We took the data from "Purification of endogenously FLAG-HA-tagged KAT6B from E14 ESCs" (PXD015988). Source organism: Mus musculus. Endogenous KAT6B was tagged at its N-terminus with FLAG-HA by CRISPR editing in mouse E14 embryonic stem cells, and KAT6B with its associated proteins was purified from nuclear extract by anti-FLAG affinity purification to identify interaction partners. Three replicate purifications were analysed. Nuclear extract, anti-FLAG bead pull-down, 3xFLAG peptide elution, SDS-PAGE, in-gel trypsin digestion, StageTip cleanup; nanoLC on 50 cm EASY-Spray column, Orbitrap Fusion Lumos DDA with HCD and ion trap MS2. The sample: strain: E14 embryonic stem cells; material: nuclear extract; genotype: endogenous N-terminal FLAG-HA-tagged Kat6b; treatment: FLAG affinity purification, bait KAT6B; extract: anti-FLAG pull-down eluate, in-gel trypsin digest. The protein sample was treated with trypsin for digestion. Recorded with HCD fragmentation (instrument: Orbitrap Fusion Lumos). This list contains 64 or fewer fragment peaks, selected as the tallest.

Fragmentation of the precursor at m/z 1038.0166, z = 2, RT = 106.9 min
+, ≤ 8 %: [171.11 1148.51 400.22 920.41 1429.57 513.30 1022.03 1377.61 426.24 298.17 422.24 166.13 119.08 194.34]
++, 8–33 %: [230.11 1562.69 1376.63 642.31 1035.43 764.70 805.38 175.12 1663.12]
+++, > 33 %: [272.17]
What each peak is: 175.12 [y1 +R]; 272.17 [y2 +P]; 642.31 [y6]; 805.38 [y7 +Y]; 920.41 [y8 +D]; 1035.43 [y9 +D]; 1148.51 [y10 +I]; 1376.63 [y12 +DL]; 171.11 [b2 +AV]; 400.22 [b4 +TQ]; 513.30 [b5 +I]; 230.11 [internal TQ]
Best candidate: AVTQISVDLIDDYPASDPR - confident, 99%
Elemental formula: C90H143N23O33; Share of listed intensity explained: 74%; Backbone bonds with an ion: 11 of 18; Protein match: Nuclear pore complex protein Nup133 (Nup133, Q8R0G9); Taxon: Mus musculus; Order not shown by the fragments: A1-V2, T3-Q4, S6-V7, D8-L9, P14-D17